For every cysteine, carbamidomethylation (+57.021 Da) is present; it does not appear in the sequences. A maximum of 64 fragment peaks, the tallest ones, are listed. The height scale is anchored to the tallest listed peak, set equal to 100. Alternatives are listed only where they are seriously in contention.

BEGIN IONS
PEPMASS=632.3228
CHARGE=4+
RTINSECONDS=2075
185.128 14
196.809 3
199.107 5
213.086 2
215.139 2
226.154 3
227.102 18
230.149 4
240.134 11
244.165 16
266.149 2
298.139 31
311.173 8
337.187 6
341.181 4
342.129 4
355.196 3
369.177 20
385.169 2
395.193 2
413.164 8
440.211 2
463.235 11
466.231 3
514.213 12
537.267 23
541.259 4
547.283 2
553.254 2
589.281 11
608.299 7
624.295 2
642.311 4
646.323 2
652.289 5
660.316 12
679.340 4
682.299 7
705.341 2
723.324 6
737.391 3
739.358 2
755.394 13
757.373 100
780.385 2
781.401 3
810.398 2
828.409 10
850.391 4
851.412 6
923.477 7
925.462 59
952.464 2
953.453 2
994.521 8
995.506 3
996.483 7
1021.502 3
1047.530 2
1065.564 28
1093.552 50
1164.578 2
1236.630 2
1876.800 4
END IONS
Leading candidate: ITKPDEAPAAAPEAAPAPAPASEEPK
Confidence in the match: high
Also possible: none found
Chemical formula: C111H176N28O39
Monoisotopic mass: 2525.2649 Da
Precursor mass error: -1.1 ppm
Cleavages seen: 14 of 25
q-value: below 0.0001
Source protein: RNA helicase (SMACR_03227, A0A8S8ZZ79)
Residues: 8-33
Neutral mass: 2525.262 Da
Order not shown by the fragments: I1-T2, K3-A7, P8-A9, P12-E13, P16-A17, S22-E24, P25-K26
Annotation:
| m/z | ion |
|---|---|
| 757.373 | y7 |
| 925.462 | y9 |
| 1093.552 | y11 |
| 298.139 | EAP internal |
| 1065.564 | b11 |
| 537.267 | PAAAPE internal |
| 369.177 | EAPA internal |
| 227.102 | PE internal |
| 244.165 | y2 |
| 755.394 | b7 |
| 514.213 | PASEE internal |
| 660.316 | y6 |
| 463.235 | y9++ |
| 589.281 | y5 |
| 240.134 | APA internal |
| 828.409 | y8 |
| 413.164 | PDEA internal |
| 994.521 | b10 |
| 311.173 | APAA internal |
| 923.477 | b9 |
| 337.187 | APAP internal |
| 199.107 | PE-CO internal |
| 642.311 | y6-H2O |
| 342.129 | PDE internal |
| 341.181 | KPD internal |
| 230.149 | TK internal |
| 737.391 | b7-H2O |
| 466.231 | PEAAP internal |
| 226.154 | y2-H2O |
| 355.196 | y3-H2O |
| 547.283 | y11++ |
| 739.358 | y7-H2O |
| 810.398 | y8-H2O |
| 215.139 | b2 |
| 646.323 | b13++ |
| 213.086 | PD internal |
| 266.149 | PAP internal |
| 1164.578 | y12 |
| 385.169 | PASE internal |

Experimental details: Sample species: Sordaria macrospora. The sample: strain: R19027 (wild type); genotype: wild type; genome: PRJNA391581; material: mycelium; time: 7 days; medium: BMM liquid medium; method: trypsin digestion, pH 8. Enzyme: trypsin.